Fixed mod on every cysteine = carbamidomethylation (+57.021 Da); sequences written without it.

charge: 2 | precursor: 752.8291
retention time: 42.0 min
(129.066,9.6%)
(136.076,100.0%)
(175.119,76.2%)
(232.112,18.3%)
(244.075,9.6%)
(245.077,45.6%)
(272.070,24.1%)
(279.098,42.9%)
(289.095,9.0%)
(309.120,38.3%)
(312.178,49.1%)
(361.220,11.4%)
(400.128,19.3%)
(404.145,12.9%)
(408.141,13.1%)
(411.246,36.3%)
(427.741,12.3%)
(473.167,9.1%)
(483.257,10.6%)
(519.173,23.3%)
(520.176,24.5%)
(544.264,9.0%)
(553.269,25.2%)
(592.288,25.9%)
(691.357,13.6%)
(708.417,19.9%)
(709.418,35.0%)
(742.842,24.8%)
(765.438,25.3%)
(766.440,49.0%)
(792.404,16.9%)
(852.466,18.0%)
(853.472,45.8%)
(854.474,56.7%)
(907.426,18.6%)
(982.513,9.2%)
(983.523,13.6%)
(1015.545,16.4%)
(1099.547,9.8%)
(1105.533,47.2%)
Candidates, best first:
1. (pyro)-QCQPTDTVCASVR | 0.99
Modified residues: cyclisation to pyroglutamate on the N-terminus
Molecular formula: C59H97N19O23S2
Share of listed intensity explained: 28%
Source protein: Lymphocyte antigen 6H (Ly6h, Q9WUC3)
Protein's organism: Mus musculus
Annotated peaks: [(175.119, "y(1)"), (244.075, "a(2)"), (272.070, "b(2)"), (361.220, "y(3)"), (400.128, "b(3)"), (544.264, "y(10)-H2O^2"), (553.269, "y(10)^2"), (592.288, "y(5)"), (691.357, "y(6)"), (792.404, "y(7)"), (907.426, "y(8)"), (1105.533, "y(10)")]

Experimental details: organism=Mus musculus. Sample details: material: brain tryptic digest; dose: 100 ng peptide injected. The digest was prepared with trypsin. Spectra from Q Exactive, fragmentation method HCD.